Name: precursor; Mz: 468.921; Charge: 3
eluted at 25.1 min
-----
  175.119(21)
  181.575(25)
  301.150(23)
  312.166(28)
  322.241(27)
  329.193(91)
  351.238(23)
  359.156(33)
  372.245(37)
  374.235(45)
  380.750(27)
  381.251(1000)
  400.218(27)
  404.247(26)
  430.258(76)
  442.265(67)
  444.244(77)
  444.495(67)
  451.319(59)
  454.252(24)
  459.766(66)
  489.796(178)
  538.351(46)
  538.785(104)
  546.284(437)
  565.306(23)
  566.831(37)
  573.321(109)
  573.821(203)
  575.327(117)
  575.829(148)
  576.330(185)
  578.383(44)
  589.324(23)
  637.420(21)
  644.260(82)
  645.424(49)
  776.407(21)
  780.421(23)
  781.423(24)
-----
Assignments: 175.12 = y_1 | 329.19 = y_3 | 381.25 = y_4(2+) | 644.26 = b_3 | 538.79 = b_4(2+) | 312.17 = y_3-17 | 546.28 = b_3-98 | 489.80 = b_4-98(2+) | 566.83 = b_6-98(2+)
Interpretation: [TMTpro]-S[Phospho]GDK[TMTpro]PGR, probability 0.85
Modifications: a TMTpro tag on the N-terminus, phosphorylation on S1 and a TMTpro tag on K4; Chemical formula: C44[13C]14H100N13[15N]4O20P; Calculated monoisotopic mass: 1403.7419 Da; Share of listed intensity explained: 53%; Protein: CREB-regulated transcription coactivator 3 (Crtc3, Q91X84); Location: 110-116; Protein's organism: Mus musculus; Precursor neutral mass: 1403.741 Da

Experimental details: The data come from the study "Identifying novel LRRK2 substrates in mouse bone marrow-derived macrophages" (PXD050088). Species of origin: Mus musculus. The sample: material: bone marrow-derived macrophages. Protease for the digest: trypsin. MS instrument: Orbitrap Eclipse | fragmentation: CID.